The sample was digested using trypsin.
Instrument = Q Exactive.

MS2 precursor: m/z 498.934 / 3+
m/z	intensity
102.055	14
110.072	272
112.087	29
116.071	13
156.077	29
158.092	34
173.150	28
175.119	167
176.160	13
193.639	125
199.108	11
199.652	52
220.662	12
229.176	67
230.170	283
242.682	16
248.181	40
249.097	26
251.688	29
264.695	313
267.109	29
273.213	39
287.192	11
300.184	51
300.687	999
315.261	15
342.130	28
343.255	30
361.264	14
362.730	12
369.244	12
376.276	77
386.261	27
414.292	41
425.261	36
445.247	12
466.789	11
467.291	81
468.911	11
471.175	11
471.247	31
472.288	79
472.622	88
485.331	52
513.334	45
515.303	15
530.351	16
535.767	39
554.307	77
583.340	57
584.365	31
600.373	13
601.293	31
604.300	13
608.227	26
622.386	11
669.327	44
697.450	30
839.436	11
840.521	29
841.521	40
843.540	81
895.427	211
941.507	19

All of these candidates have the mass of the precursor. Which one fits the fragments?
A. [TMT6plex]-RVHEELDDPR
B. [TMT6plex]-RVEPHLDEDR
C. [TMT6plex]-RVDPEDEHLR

Answer: C ([TMT6plex]-RVDPEDEHLR).

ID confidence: near certain, 99%
Explained peaks: imm E at 102.055, imm H at 110.072, imm R-NH3 at 112.087, y1-NH3 at 158.092, y1 at 175.119, b1++ at 193.639, intact tag at 230.170, internal EH-H2O at 249.097, internal EH at 267.109, b3++ at 300.687, internal DPE at 342.130, y3 at 425.261, internal PEDE at 471.175, b6++ at 471.247, b7++ at 535.767, y4 at 554.307, b3-NH3 at 583.340, b3 at 600.373, b8++ at 604.300, internal PEDEH at 608.227, y5 at 669.327, y7 at 895.427